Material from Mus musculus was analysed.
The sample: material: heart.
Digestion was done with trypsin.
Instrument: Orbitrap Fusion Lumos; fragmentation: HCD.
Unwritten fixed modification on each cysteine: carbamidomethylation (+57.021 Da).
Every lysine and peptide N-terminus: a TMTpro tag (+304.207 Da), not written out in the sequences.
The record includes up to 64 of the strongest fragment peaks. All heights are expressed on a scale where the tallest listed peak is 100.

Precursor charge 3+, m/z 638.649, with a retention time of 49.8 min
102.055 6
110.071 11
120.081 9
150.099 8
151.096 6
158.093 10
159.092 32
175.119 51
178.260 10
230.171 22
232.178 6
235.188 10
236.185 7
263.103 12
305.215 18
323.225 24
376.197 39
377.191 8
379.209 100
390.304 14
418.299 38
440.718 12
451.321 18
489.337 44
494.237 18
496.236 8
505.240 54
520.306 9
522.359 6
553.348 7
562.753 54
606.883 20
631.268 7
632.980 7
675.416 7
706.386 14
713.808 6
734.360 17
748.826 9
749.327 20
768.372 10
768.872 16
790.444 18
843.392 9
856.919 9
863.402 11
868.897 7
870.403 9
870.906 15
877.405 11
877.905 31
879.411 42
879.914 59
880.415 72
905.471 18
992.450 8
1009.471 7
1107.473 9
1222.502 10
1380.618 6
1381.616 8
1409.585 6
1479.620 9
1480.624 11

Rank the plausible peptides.
IAWDDEETRDGFR
Certainty: firm, 99%

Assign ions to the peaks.
102.055 E immonium; 120.081 F immonium; 158.093 y1-NH3; 159.092 W immonium; 175.119 y1; 305.215 cleaved tag; 376.197 y6 2+; 379.209 y3; 390.304 a1; 418.299 b1; 440.718 y7 2+; 489.337 b2; 494.237 y4; 496.236 y8-H2O 2+; 505.240 y8 2+; 562.753 y9 2+; 632.980 precursor-NH3 3+; 675.416 b3; 734.360 y6-NH3; 748.826 y12 2+; 768.372 b10 2+; 768.872 b10 2+ isotope; 790.444 b4; 863.402 y7-NH3; 905.471 b5; 992.450 y8-NH3; 1009.471 y8; 1107.473 y9-NH3; 1222.502 y10-NH3; 1479.620 y12-NH3; 1480.624 y12-NH3 isotope